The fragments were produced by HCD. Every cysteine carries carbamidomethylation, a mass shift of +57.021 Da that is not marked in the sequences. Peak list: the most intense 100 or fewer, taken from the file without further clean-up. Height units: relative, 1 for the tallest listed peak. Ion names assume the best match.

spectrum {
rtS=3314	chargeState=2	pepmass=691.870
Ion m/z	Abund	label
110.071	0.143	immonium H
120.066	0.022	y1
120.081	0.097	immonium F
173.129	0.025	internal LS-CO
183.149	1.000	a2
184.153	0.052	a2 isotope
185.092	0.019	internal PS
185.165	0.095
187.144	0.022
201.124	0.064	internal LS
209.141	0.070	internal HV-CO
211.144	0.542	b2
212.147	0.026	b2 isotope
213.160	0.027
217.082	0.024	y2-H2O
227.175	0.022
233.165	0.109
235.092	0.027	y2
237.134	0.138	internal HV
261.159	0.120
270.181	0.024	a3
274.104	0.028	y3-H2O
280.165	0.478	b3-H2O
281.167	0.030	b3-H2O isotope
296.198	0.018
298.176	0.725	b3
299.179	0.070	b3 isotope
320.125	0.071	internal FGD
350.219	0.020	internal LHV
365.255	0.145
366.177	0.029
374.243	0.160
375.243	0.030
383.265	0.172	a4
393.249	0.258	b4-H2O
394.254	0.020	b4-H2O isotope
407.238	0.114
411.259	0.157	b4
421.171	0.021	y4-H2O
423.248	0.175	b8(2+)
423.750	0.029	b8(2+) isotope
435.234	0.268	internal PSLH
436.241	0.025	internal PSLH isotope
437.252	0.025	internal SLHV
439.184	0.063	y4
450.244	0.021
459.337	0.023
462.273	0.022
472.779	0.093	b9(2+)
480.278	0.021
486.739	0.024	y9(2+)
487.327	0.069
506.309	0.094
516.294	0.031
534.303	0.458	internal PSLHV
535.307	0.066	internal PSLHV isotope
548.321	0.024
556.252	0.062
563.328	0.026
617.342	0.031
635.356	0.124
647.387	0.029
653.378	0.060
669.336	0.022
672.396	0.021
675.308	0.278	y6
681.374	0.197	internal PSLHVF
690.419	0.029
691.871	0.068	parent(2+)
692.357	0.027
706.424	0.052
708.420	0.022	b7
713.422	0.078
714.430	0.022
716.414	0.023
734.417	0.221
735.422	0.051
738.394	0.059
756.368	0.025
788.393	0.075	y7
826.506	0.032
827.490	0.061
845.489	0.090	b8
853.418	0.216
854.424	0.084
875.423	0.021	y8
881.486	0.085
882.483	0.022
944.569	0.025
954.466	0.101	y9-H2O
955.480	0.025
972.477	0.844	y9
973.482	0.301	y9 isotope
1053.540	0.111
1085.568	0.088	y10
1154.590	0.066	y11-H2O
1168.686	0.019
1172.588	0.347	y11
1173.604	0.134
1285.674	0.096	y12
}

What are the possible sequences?
1. PLSLPSLHVFGDT, high